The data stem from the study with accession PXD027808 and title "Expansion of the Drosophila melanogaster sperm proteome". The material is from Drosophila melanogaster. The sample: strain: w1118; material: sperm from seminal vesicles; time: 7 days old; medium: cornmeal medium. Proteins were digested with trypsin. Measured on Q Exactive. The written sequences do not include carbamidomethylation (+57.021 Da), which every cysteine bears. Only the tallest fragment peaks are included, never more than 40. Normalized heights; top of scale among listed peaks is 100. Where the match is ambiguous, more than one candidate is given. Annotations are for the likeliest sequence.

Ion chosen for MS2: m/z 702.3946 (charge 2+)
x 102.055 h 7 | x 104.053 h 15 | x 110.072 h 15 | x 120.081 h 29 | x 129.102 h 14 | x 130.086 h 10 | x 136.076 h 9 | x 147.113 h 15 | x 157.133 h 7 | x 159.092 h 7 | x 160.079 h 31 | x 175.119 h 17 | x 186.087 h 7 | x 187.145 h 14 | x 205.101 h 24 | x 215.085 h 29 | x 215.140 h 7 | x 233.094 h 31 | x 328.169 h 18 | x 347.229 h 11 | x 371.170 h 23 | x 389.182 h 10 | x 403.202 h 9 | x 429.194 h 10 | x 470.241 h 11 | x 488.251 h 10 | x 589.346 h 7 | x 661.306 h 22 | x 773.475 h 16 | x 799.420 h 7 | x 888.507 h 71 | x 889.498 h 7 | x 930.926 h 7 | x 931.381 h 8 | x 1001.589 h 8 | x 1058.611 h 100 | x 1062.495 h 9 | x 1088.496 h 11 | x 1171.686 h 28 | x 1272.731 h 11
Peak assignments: 1058.611 [y10]; 888.507 [y8]; 233.094 [b2]; 215.085 [b2-18]; 1171.686 [y11]; 205.101 [a2]; 328.169 [b3-18]; 773.475 [y7]; 147.113 [y1]; 104.053 [immonium M]; 129.102 [y1-18]; 187.145 [TL-28 internal]; 1272.731 [y12]; 347.229 [y3]; 130.086 [y1-17]; 403.202 [b4]; 1001.589 [y9]; 215.140 [TL internal]; 102.055 [immonium E]; 589.346 [y5]
Likeliest peptide: MTLGIDALELSLK (confidence 99%)
Mods: none | Calculated mass: 1402.7742 Da | Precursor mass error: +0.4 ppm